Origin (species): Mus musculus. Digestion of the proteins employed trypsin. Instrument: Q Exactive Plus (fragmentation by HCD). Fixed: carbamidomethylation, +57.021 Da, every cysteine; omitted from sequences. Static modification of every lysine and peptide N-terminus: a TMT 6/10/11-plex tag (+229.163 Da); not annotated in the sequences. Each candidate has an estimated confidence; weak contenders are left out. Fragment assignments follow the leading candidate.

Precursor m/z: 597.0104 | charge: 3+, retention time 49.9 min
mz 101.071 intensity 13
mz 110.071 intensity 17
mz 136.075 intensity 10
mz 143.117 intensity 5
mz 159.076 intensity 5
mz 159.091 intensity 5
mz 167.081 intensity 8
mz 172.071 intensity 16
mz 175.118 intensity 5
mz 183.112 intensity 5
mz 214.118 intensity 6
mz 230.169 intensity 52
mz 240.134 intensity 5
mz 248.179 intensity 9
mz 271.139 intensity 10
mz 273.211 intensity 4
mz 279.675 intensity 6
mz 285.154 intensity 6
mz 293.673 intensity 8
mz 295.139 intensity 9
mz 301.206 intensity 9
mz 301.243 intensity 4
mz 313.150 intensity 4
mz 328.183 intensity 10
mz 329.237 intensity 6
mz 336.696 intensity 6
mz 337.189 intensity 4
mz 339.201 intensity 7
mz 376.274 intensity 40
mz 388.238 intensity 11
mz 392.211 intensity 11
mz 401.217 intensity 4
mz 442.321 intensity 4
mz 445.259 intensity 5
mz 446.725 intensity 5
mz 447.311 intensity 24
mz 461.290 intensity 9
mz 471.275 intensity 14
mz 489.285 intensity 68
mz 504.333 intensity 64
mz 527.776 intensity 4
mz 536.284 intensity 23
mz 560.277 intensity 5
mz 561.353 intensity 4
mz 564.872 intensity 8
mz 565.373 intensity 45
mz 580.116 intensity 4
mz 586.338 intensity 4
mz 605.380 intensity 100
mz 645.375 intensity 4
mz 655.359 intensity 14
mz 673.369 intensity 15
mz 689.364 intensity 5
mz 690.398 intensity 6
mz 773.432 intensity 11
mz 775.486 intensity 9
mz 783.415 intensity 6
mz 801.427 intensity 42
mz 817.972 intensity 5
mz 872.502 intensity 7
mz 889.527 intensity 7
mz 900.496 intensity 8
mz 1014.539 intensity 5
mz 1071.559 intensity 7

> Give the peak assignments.
376.274 → y1
447.311 → y2
504.333 → y3
605.380 → y4
775.486 → y6
889.527 → y7
301.206 → b1
388.238 → b2
489.285 → b3
586.338 → b4
673.369 → b5
801.427 → b6
900.496 → b7
1014.539 → b8
1071.559 → b9
872.502 → y7-NH3
471.275 → b3-H2O
655.359 → b5-H2O
783.415 → b6-H2O
273.211 → a1
461.290 → a3
645.375 → a5
773.432 → a6
159.076 → int(TG)
172.071 → int(NG)
214.118 → int(VN)
271.139 → int(VNG)
285.154 → int(NGI)
295.139 → int(PSQ-H2O)
313.150 → int(PSQ)
101.071 → Q immonium
230.169 → intact tag

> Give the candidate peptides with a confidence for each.
ASTPSQVNGITGAK
Confidence: high

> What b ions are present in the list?
b1, b2, b3, b4, b5, b6, b7, b8 and b9.

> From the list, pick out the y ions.
y1, y2, y3, y4, y6 and y7.

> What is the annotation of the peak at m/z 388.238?
m/z 388.238 is b2: the first 2 residues (AS), charge 1+.

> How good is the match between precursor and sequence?
Calculated m/z: 597.0122; error: -3.0 ppm.